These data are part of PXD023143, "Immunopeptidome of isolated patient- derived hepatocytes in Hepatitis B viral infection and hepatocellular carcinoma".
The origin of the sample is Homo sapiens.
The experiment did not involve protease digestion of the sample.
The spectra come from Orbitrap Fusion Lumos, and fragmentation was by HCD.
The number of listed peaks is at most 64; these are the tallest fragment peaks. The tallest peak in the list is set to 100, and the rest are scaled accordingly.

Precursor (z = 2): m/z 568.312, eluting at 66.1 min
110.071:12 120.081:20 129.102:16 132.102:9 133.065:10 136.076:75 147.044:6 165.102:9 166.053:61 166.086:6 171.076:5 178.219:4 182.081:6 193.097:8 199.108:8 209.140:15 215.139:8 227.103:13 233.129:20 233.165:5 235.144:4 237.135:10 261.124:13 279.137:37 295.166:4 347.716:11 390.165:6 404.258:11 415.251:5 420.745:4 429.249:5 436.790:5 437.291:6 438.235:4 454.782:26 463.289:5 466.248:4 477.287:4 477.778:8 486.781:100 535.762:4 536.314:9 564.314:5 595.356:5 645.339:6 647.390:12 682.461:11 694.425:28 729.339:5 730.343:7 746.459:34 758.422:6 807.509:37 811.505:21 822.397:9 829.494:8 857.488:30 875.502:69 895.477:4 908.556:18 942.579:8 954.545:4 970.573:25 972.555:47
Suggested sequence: YPEVRIVLM[Oxidation], probability 0.99
Monoisotopic mass: 1134.6107 Da; Intensity explained: 72%; Cleavages seen: 8 of 8; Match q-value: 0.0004; Protein: ATP-dependent RNA helicase A (DHX9, Q08211); Position in protein: 534-542; Taxon: Homo sapiens; Residues the ladder does not order: none
Fragment matches: 166.053 -> y1 | 279.137 -> y2 | 647.390 -> y5 | 746.459 -> y6 | 875.502 -> y7 | 972.555 -> y8 | 486.781 -> y8^2+ | 261.124 -> b2 | 390.165 -> b3 | 645.339 -> b5 | 758.422 -> b6 | 857.488 -> b7 | 429.249 -> b7^2+ | 970.573 -> b8 | 215.139 -> y2-CH4SO | 682.461 -> y6-CH4SO | 811.505 -> y7-CH4SO | 908.556 -> y8-CH4SO | 954.545 -> y8-H2O | 454.782 -> y8-CH4SO^2+ | 477.778 -> y8-H2O^2+ | 233.129 -> a2 | 829.494 -> a7 | 942.579 -> a8 | 536.314 -> p-CH4SO^2+ | 199.108 -> int(PE-CO) | 227.103 -> int(PE) | 595.356 -> int(PEVRI) | 694.425 -> int(PEVRIV) | 136.076 -> Imm-Y